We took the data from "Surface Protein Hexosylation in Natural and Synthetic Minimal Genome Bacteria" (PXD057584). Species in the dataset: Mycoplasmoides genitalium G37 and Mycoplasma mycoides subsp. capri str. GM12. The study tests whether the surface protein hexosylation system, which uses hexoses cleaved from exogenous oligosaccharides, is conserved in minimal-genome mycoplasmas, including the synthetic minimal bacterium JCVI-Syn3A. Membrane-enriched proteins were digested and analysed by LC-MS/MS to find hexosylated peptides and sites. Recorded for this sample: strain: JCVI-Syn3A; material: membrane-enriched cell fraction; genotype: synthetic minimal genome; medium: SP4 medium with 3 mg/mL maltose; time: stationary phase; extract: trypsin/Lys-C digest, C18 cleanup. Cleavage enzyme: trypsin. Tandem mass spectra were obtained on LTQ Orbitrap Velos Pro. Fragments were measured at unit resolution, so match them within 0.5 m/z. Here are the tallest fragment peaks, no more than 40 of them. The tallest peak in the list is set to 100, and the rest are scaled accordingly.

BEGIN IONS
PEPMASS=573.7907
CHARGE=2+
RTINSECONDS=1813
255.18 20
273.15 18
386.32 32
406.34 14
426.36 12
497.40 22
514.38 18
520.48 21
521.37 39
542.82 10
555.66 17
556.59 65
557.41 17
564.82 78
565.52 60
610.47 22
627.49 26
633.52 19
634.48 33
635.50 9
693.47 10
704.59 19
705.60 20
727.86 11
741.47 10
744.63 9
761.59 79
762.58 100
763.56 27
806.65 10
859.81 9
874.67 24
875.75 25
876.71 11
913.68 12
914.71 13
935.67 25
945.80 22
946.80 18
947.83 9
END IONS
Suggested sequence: [Carbamidomethyl]-GSALGALNGDSK, probability 0.55
Precursor neutral mass: 1145.567 Da
Matched peaks: y4 406.34, y5 520.48, y6 633.52, y7 704.59, y8 761.59, y9 874.67, y10 945.80, b3 273.15, b4 386.32, b6 514.38, b7 627.49, b8 741.47, b10 913.68, y8-NH3 744.63, b3-H2O 255.18, parent-H2O^2 564.82